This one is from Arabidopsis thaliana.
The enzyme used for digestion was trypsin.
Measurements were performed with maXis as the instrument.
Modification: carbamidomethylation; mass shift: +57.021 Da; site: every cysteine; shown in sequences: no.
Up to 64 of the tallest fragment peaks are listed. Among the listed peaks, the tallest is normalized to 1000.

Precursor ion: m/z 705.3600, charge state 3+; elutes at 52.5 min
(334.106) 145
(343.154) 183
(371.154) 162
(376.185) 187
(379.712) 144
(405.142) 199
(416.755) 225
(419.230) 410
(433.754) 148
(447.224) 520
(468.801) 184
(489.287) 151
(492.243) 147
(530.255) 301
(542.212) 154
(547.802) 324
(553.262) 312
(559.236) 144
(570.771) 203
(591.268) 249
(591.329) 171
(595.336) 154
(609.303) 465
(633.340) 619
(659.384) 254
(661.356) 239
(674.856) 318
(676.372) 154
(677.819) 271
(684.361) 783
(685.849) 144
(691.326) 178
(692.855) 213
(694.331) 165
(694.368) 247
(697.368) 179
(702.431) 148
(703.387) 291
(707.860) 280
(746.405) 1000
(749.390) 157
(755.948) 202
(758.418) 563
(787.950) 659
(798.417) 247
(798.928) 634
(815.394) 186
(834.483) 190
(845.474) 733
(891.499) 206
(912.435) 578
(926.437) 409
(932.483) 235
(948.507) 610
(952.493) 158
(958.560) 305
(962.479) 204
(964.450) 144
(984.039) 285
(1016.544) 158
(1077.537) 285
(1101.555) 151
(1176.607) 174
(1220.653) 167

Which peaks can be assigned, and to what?
y4+ 492.24, y10+ 1077.54, y11+ +V 1176.61, y13++ +AH 692.86, y14++ +I 749.39, y15++ +V 798.93, y18++ +DAL 948.51, y19++ +A 984.04, b3+ +M[Oxidation]AD 334.11, b4+ +A 405.14

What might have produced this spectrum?
M[Oxidation]ADALVIAHVGGTALWESTR (99%)

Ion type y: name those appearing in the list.
y4, y10, y11, y13, y14, y15, y18 and y19.

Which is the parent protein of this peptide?
Protein transport protein SEC31 homolog B (SEC31B, Q8L611), residues 590 to 609; number of other genes with the same peptide: 4.

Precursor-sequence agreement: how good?
The m/z should be 705.3615 in theory, so the error is -2.1 ppm.